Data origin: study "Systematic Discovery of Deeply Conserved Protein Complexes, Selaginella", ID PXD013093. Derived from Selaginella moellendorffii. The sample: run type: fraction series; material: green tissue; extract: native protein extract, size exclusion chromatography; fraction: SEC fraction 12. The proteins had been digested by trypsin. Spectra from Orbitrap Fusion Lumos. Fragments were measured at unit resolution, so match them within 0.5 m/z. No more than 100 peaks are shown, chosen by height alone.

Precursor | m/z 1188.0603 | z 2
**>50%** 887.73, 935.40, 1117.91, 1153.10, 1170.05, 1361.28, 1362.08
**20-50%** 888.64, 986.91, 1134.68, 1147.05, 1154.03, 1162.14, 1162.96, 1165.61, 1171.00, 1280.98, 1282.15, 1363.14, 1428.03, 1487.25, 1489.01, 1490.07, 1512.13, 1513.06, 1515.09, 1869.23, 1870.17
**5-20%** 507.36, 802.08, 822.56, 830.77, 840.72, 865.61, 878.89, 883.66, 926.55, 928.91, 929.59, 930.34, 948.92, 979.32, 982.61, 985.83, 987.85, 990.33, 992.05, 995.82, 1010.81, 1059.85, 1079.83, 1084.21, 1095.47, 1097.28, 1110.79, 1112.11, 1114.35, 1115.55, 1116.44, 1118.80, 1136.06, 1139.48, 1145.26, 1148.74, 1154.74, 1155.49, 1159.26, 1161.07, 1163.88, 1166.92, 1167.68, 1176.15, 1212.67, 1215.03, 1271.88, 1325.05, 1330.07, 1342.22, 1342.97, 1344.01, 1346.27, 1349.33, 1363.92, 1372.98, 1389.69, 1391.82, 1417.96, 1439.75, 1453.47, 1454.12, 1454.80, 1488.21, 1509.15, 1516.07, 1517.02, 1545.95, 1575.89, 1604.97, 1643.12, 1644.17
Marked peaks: [(830.77, "y8"), (887.73, "y9"), (986.91, "y10"), (1117.91, "y11"), (1280.98, "y12"), (1428.03, "y13"), (1515.09, "y14"), (1643.12, "y15"), (1869.23, "y17"), (935.40, "y17^2"), (507.36, "b4"), (1489.01, "b12"), (1545.95, "b13"), (888.64, "y9 M+1"), (987.85, "y10 M+1"), (1118.80, "y11 M+1"), (1282.15, "y12 M+1"), (1490.07, "b12 M+1"), (1516.07, "y14 M+1"), (1644.17, "y15 M+1"), (1870.17, "y17 M+1")]
Assignment: YDDLPEQSFYMVGGIDEVVAK
Conf.: 90%
Formula: C107H159N23O36S; Calculated monoisotopic mass: 2374.1039 Da; Precursor error: +0.9 ppm; Intensity explained: 34%; Backbone bonds with an ion: 9 of 20; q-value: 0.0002